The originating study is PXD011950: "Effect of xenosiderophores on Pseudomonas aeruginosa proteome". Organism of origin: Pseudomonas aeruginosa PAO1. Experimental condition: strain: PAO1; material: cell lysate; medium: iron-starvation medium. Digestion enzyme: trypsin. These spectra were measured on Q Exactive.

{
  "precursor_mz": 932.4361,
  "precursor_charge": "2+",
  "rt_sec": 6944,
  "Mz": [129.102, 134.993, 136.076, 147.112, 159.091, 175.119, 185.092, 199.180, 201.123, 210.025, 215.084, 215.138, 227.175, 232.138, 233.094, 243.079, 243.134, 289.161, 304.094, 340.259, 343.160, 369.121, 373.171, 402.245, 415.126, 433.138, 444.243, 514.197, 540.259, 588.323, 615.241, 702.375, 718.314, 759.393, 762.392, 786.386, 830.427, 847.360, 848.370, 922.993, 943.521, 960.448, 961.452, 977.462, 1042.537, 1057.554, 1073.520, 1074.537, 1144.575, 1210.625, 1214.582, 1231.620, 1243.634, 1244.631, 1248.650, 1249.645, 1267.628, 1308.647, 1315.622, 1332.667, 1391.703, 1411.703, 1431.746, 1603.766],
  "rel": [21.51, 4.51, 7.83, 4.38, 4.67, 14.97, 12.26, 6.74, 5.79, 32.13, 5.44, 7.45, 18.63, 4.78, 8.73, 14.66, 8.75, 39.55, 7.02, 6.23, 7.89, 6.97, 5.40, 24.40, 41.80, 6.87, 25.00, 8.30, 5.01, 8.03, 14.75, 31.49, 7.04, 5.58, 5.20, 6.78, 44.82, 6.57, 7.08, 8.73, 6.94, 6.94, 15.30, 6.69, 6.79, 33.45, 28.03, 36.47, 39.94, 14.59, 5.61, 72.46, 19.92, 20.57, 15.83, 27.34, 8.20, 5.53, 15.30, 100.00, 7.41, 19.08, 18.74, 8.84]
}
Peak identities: 175.119 [y1 +R]; 232.138 [y2 +G]; 289.161 [y3 +G]; 402.245 [y4 +L]; 588.323 [y5 +W]; 702.375 [y6 +N]; 830.427 [y7 +Q]; 943.521 [y8 +I]; 1057.554 [y9 +N]; 1144.575 [y10 +S]; 1231.620 [y11 +S]; 1332.667 [y12 +T]; 1431.746 [y13 +V]; 1603.766 [y15 +GD]; 433.138 [b4]; 1214.582 [y11-NH3]; 1315.622 [y12-NH3]; 243.079 [b2-H2O]; 415.126 [b4-H2O]; 514.197 [b5-H2O]; 615.241 [b6-H2O]; 233.094 [a2]; 201.123 [internal VT]; 304.094 [internal MGD]; 373.171 [internal GDVT]; 159.091 [Imm-W]
Top hit: EMGDVTSSNIQNWLGGR
Confidence: 0.99
Modifications: none
Molecular formula: C77H122N24O28S
Precursor mass error: -0.2 ppm
Explained intensity: 56%
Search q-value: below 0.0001
Source protein: Methyl-accepting chemotaxis protein PctA (pctA, G3XD24)
Position in protein: 48-64
Precursor neutral mass: 1862.858 Da
Residues the ladder does not order: E1-M2, G3-D4
Another precursor seems to contribute: LGGDEFGILLENC(cam)PAEK, charge 2, m/z 931.45; its peaks: 147.112 [y1]; 343.160 [b4]; 444.243 [y4]; 718.314 [y6]; 847.360 [y7]; 960.448 [y8]; 1243.634 [y11]